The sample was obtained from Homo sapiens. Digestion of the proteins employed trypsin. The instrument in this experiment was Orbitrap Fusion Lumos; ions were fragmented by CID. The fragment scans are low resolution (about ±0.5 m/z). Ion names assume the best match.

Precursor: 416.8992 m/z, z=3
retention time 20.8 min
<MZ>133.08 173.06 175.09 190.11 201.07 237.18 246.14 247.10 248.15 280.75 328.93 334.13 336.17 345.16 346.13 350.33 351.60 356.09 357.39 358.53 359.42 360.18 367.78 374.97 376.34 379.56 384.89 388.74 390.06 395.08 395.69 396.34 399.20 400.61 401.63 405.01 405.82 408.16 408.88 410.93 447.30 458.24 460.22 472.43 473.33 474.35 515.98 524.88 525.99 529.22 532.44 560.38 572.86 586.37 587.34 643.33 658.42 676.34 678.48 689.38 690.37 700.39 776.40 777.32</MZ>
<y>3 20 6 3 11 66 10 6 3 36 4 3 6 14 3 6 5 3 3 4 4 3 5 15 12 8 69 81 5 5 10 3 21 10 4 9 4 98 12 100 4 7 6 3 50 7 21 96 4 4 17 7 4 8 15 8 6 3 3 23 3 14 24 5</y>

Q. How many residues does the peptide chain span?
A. Peptide length = 7 residues.

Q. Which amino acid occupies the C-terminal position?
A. That is lysine (K).

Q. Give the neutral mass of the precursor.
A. In daltons, 1247.676, from (m/z − 1.00728) × 3.

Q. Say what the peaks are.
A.
  376.34 y1 +K[TMT6plex]
  237.18 y2^2 or b2^2
  280.75 y3^2 or b3^2
  345.16 b4^2 or y4^2
  388.74 y5^2 or b5^2
  473.33 y2 or b2
  689.38 b4 or y4
  776.40 b5 or y5
  410.93 prec-18^3

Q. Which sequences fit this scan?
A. [TMT6plex]-QDSESPK[TMT6plex]
Confidence: confident

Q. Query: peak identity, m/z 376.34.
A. That peak, m/z 376.34, is y1: the last residue (K), charge 1+.

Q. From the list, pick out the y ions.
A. y1.

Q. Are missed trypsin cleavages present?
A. No missed cleavages.

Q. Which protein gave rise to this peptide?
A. Zinc finger protein 800 (ZNF800, Q2TB10), residues 453 to 459.